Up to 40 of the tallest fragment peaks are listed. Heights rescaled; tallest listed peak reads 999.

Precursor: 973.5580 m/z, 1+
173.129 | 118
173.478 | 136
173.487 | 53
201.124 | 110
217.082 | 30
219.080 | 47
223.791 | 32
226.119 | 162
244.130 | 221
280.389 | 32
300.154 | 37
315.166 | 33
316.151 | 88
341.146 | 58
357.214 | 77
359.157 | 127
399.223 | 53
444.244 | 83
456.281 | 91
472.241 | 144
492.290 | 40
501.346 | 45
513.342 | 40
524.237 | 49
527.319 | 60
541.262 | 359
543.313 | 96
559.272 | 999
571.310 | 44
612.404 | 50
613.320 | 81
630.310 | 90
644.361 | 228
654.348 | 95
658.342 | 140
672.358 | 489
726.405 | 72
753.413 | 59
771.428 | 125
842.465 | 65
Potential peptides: {"SLDKDIVAL": "very strong"}
Mods: none
Formula: C43H76N10O15
Calculated mass: 972.5492 Da
Mass error: +1.6 ppm
Bonds covered: 7 of 8
Source protein: DNA topoisomerase 2-alpha (TOP2A, P11388)
Position in protein: 230-238
Protein's organism: Homo sapiens
Neutral mass: 972.551 Da
Stretches of unproven order: S1-L2
Matched peaks: b5 (559.272), b6 (672.358), b5-H2O (541.262), a6 (644.361), internal DK (244.130), internal LDKD (472.241), internal DKD (359.157), b7 (771.428), a2 (173.129), b2 (201.124), b6-H2O (654.348), internal KDIV (456.281), b3 (316.151), b4 (444.244), internal LDK (357.214), b8 (842.465), b7-H2O (753.413), internal DIVA (399.223)

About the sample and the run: The sample comes from Homo sapiens. Sample details: run type: fraction series; strain: SK-N-MC expressing HLA-A*02:01; material: cells; health: Ewing sarcoma; treatment: untreated; extract: HLA class I peptides (bb7.2 immunoprecipitation); fraction: 1. The experiment did not involve protease digestion of the sample. MS instrument: Orbitrap Fusion.